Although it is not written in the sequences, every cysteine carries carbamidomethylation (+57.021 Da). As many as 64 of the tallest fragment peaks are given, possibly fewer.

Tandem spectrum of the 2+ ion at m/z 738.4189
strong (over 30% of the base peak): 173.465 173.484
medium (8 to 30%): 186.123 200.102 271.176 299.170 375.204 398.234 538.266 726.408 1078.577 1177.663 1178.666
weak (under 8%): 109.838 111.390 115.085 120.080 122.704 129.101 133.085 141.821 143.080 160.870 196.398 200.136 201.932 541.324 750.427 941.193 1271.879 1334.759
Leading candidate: (+43.01)-VGVVSQLLVYPMK, 0.85
Mods: carbamylation on the N-terminus
Backbone bonds with an ion: 7 of 12
Protein: Mitochondrial amidoxime-reducing component 1 (H4Q32_011302, A0ABQ8LVW5)
Location: 47-59
Neutral mass: 1474.823 Da
Order not shown by the fragments: S5-L7, L8-V9, P11-K13
Explained peaks:
115.085  a1
129.101  y1-H2O
143.080  b1
200.102  b2
271.176  a3
299.170  b3
375.204  y3
398.234  b4
538.266  y4
726.408  b7
750.427  y6
1078.577  y9
1177.663  y10
1178.666  y10 13C

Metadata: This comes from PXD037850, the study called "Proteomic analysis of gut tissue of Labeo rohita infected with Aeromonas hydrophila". Taxonomy: Labeo rohita. Sample details: material: intestine tissue; treatment: vehicle (PBS injection); time: 48 hours post infection. The proteins had been digested by trypsin. Spectra were acquired by HCD fragmentation; the instrument was Orbitrap Fusion.